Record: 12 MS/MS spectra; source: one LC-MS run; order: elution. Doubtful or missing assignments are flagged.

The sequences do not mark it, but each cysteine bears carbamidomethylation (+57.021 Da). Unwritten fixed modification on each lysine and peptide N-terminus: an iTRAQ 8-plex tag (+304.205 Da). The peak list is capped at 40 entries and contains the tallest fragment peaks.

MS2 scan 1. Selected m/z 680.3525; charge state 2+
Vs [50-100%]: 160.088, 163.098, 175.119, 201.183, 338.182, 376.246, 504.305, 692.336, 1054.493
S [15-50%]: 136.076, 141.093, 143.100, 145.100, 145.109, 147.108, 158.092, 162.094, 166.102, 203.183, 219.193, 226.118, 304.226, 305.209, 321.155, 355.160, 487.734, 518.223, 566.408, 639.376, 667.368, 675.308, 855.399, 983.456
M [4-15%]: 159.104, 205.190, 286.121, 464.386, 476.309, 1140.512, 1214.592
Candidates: {"AQYPQEYR at M+1": 0.99}
Bond coverage: 5 of 7 | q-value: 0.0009 | From protein: Phosphoglycerate mutase (MAE_05990, B0JPB0) | Precursor neutral mass: 1358.690 Da (M+1 peak)
Interpreted peaks:
* 338.182 = y2
* 376.246 = b1
* 175.119 = y1
* 504.305 = b2
* 692.336 = y5
* 355.160 = int(PQE)
* 226.118 = int(PQ)
* 136.076 = imm. Y
* 667.368 = b3
* 675.308 = y5-NH3
* 983.456 = y7
* 158.092 = y1-NH3
* 855.399 = y6
* 639.376 = a3
* 321.155 = y2-NH3
* 518.223 = int(YPQE)
* 476.309 = a2

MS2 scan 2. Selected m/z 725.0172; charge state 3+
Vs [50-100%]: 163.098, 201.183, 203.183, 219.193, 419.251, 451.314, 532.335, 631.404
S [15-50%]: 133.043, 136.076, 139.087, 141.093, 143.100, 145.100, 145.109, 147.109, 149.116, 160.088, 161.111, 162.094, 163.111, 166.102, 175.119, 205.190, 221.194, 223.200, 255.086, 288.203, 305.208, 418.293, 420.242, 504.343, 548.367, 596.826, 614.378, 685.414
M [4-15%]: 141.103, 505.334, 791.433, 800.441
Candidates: {"NLVCSCEGM[+15.9949]DAYK at M+2": 0.99}
Bond coverage: 8 of 12 | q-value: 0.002 | From protein: Glycine dehydrogenase (decarboxylating) (gcvP, B0JQ00) | Precursor neutral mass: 2172.030 Da (M+2 peak)
Interpreted peaks:
* 451.314 = y1
* 532.335 = b2
* 419.251 = b1
* 631.404 = b3
* 614.378 = y2
* 133.043 = imm. C(cam)
* 305.208 = intact tag
* 136.076 = imm. Y
* 504.343 = a2
* 685.414 = y3
* 800.441 = y4
* 791.433 = b4

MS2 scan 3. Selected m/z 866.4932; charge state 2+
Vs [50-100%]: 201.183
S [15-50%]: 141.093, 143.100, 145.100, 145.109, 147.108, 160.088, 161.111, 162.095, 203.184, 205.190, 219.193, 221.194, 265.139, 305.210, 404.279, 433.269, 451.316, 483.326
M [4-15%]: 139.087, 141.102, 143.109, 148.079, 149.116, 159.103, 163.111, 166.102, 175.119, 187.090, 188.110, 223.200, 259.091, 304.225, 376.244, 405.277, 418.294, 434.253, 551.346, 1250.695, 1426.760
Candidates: {"EVERAVNLINNR at M+1": 0.20, "QVQSYIQEK at M+1": 0.15}
Different peptides fit this precursor.
Precursor neutral mass: 1730.972 Da (M+1 peak)
Interpreted peaks, assuming the first:
* 434.253 = b1
* 175.119 = y1

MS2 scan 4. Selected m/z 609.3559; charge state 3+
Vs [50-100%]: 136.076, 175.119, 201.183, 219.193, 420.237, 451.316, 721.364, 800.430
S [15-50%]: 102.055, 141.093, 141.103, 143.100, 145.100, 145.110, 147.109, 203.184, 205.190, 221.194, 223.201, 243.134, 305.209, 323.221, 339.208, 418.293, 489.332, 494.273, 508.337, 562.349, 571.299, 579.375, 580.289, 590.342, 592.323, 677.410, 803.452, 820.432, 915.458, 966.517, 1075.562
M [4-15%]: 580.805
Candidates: {"SAEEVIEALQK at M+1": 0.99}
Bond coverage: 5 of 10 | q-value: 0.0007 | From protein: DNA-directed RNA polymerase subunit alpha (rpoA, B0JY38) | Precursor neutral mass: 1825.046 Da (M+1 peak)
Interpreted peaks:
* 451.316 = y1
* 721.364 = b4
* 820.432 = b5
* 562.349 = y2-NH3
* 305.209 = intact tag
* 102.055 = imm. E
* 579.375 = y2
* 592.323 = b3

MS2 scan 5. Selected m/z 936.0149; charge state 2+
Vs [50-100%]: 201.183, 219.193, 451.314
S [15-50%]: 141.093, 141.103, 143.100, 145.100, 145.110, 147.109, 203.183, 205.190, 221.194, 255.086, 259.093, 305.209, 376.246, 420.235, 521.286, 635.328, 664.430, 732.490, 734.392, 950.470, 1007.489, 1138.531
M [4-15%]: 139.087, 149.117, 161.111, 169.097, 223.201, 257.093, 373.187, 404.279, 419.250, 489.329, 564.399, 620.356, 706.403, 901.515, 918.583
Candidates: {"DTNVTDGMPAIK at M+1": 0.99}
Bond coverage: 9 of 11 | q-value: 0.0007 | From protein: 2,3-bisphosphoglycerate-independent phosphoglycerate mutase (gpmI, B0JLN5) | Precursor neutral mass: 1870.015 Da (M+1 peak)
Interpreted peaks:
* 451.314 = y1
* 420.235 = b1
* 521.286 = b2
* 305.209 = intact tag
* 635.328 = b3
* 732.490 = y4
* 734.392 = b4
* 1007.489 = b7
* 950.470 = b6
* 1138.531 = b8
* 564.399 = y2
* 706.403 = a4

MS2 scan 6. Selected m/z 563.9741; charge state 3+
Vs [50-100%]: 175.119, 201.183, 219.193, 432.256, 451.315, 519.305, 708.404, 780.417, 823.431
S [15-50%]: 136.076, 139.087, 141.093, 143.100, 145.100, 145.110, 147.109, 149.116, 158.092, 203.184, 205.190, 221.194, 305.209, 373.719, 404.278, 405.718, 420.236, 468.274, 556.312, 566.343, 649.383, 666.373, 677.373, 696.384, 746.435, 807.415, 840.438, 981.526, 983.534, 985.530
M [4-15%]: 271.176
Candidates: {"VDFNVPM[+15.9949]DK at M+1": 0.99}
Bond coverage: 7 of 8 | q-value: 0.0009 | From protein: Phosphoglycerate kinase (pgk, B0JT86) | Precursor neutral mass: 1688.900 Da (M+1 peak)
Interpreted peaks:
* 519.305 = b2
* 451.315 = y1
* 780.417 = b4
* 404.278 = b1
* 305.209 = intact tag
* 405.718 = y4++
* 746.435 = y4-CH4SO
* 566.343 = y2
* 373.719 = y4-CH4SO++
* 666.373 = b3
* 649.383 = y3-CH4SO

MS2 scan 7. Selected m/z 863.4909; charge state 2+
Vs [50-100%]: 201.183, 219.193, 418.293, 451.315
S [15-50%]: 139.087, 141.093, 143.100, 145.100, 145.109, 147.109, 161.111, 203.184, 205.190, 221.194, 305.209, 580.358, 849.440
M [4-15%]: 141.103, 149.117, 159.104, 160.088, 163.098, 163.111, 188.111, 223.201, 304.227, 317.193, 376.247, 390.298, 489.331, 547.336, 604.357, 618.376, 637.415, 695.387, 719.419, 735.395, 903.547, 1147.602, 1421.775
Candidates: {"LEGMNPAASVK at M+1": 0.99}
Bond coverage: 7 of 10 | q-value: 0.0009 | From protein: Cysteine synthase (cysK, B0JJZ9) | Precursor neutral mass: 1724.967 Da (M+1 peak)
Interpreted peaks:
* 418.293 = b1
* 451.315 = y1
* 305.209 = intact tag
* 849.440 = b5
* 390.298 = a1
* 547.336 = b2
* 735.395 = b4
* 604.357 = b3
* 637.415 = y3

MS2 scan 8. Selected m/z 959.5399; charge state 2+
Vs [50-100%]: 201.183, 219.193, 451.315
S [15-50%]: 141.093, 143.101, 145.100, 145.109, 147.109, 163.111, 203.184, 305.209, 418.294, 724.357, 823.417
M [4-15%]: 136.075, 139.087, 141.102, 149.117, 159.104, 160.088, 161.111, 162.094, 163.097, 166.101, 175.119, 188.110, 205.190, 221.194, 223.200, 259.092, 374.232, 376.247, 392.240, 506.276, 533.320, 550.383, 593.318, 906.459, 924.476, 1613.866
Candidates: {"SNSMVTLGCLVK at M+1": 0.99}
Bond coverage: 8 of 11 | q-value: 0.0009 | Precursor neutral mass: 1917.065 Da (M+1 peak)
Interpreted peaks:
* 451.315 = y1
* 305.209 = intact tag
* 724.357 = b4
* 823.417 = b5
* 392.240 = b1
* 593.318 = b3
* 924.476 = b6
* 906.459 = b6-H2O
* 506.276 = b2
* 550.383 = y2

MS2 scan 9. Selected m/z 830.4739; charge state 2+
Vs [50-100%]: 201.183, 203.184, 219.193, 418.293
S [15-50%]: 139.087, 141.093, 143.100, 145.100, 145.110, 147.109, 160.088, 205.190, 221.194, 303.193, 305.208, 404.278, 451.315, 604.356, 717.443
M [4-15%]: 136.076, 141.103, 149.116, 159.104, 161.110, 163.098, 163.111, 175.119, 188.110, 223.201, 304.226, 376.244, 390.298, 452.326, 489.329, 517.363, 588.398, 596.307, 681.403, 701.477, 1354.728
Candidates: {"LADLMETEK at M+2": 0.99}
Bond coverage: 6 of 8 | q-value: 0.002 | From protein: Carbamoyl phosphate synthase large chain (pyrA, B0JWX7) | Precursor neutral mass: 1658.933 Da (M+2 peak)
Interpreted peaks:
* 418.293 = b1
* 451.315 = y1
* 604.356 = b3
* 305.208 = intact tag
* 717.443 = b4
* 489.329 = b2
* 390.298 = a1
* 681.403 = y3

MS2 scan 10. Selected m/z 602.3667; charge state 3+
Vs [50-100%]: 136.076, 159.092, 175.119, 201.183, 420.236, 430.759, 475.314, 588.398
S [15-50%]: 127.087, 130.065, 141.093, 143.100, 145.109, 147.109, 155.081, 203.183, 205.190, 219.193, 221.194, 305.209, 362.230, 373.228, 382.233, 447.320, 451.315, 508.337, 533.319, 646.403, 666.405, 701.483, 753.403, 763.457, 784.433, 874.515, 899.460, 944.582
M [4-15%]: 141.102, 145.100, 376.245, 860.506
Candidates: {"GILLWGPPGTGK at M+1": 0.99}
Bond coverage: 9 of 11 | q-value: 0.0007 | From protein: Cell division protein (ftsH, B0JPM0) | Precursor neutral mass: 1804.078 Da (M+1 peak)
Interpreted peaks:
* 159.092 = imm. W
* 588.398 = b3
* 475.314 = b2
* 430.759 = y6++
* 701.483 = b4
* 451.315 = y1
* 362.230 = b1
* 763.457 = y5
* 127.087 = int(GP-CO)
* 508.337 = y2
* 382.233 = y5++
* 155.081 = int(GP)
* 305.209 = intact tag
* 447.320 = a2
* 666.405 = y4
* 944.582 = b6
* 373.228 = y5-H2O++
* 860.506 = y6

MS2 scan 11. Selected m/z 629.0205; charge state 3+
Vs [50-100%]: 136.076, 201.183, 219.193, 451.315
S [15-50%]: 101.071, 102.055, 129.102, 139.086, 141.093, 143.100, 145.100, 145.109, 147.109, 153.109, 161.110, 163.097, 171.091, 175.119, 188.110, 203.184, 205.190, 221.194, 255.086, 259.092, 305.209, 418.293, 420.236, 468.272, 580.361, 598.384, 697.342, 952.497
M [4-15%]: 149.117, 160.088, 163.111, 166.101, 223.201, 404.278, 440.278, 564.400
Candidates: none found
Precursor neutral mass: 1884.040 Da

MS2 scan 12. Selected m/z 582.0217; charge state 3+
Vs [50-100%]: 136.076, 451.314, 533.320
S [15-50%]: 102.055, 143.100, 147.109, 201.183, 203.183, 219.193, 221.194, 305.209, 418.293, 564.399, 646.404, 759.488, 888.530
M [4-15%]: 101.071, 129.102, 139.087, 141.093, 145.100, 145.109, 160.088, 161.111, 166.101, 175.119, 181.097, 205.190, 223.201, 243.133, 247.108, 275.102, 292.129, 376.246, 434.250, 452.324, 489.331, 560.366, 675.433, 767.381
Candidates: {"LDLLEYQLK at M+1": 0.99}
Bond coverage: 7 of 8 | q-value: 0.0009 | From protein: DNA repair protein RecN (recN, B0JJL0) | Precursor neutral mass: 1743.043 Da (M+1 peak)
Interpreted peaks:
* 136.076 = imm. Y
* 451.314 = y1
* 533.320 = b2
* 646.404 = b3
* 888.530 = b5
* 564.399 = y2
* 418.293 = b1
* 305.209 = intact tag
* 759.488 = b4
* 102.055 = imm. E
* 292.129 = int(YQ)
* 675.433 = y3-NH3
* 101.071 = imm. Q
* 243.133 = int(LE)

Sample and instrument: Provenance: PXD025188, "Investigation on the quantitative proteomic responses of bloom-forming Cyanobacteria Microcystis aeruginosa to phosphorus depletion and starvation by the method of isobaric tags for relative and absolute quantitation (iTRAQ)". The sample was sourced from Microcystis aeruginosa. Cells ground in liquid nitrogen, TCA/acetone precipitation, SDT lysis, FASP trypsin digestion, 8-plex iTRAQ labelling, pooled, SCX fractionation into 15 fractions, C18 nanoLC-MS/MS (60 min) on Q Exactive, positive mode, top-10 HCD. Conditions of this sample: strain: FACHB-905; material: cells; medium: BG-11 with varied phosphorus; time: 7 days; mixed conditions: phosphorus 5.4 mg/L (2 replicates), 0.054 mg/L (3 replicates), 0 mg/L (3 replicates); fraction: SCX fraction 6. The proteins underwent trypsin digestion. Which instrument and fragmentation? Q Exactive HF and HCD.